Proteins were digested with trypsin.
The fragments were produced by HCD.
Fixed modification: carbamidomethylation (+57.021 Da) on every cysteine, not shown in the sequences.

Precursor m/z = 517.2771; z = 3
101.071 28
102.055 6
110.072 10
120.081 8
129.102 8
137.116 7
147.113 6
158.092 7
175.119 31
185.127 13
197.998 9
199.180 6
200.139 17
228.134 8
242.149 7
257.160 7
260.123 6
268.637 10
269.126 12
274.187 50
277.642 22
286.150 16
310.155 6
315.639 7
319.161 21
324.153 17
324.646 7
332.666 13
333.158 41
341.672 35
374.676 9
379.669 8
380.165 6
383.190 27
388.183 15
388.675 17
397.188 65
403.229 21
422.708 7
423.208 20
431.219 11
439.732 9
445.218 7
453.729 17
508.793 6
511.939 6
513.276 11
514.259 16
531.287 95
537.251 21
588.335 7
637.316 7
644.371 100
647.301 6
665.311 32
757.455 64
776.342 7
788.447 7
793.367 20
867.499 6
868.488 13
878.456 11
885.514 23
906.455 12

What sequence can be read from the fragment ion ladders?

Precursor m/z = 517.2771, charge = 3+, neutral mass = 1548.809 Da.

Series: y; read from: C-terminus; start: water plus a proton (19.018):
y1 175.119: +156.101 = R
y2 274.187: +99.068 = V
y3 403.229: +129.042 = E
y4 531.287: +128.058 = Q
y5 644.371: +113.084 = L/I
y6 757.455: +113.084 = L/I
y7 885.514: +128.059 = Q
From the last y ion to the whole peptide (MH+): 664.30 = a stretch of undetermined residues

b series, reading in from the N-terminus, initial value a proton (1.007):
b2 286.150: +285.143 = a gap, perhaps E + R, or V + W
b3 423.208: +137.058 = H
b4 537.251: +114.043 = N
b5 665.311: +128.060 = Q
b6 793.367: +128.056 = Q
b7 906.455: +113.088 = L/I

Putting the steps together: [285.143 Da]HNQQLLQEVR. This is not a full sequence. L = Leu or Ile.

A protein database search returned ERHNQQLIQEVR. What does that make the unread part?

285.143 Da is ER, whose residues add up to 285.144.
The whole peptide comes to 1548.812 Da, against 1548.809 measured.

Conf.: 99%
Annotated peaks:
101.07: imm Q
102.06: a1
110.07: imm H
158.09: y1-NH3
175.12: y1
242.15: internal QL
257.16: y2-NH3
260.12: b4-H2O++
274.19: y2
286.15: b2
324.15: b5-H2O++
324.65: b5-NH3++
333.16: b5++
380.17: internal HNQ
388.18: b6-H2O++
388.68: b6-NH3++
397.19: b6++
403.23: y3
423.21: b3
445.22: b7-NH3++
453.73: b7++
513.28: y4-H2O
514.26: y4-NH3
531.29: y4
537.25: b4
637.32: a5
644.37: y5
647.30: b5-H2O
665.31: b5
757.46: y6
776.34: b6-NH3
793.37: b6
867.50: y7-H2O
868.49: y7-NH3
878.46: a7
885.51: y7
906.46: b7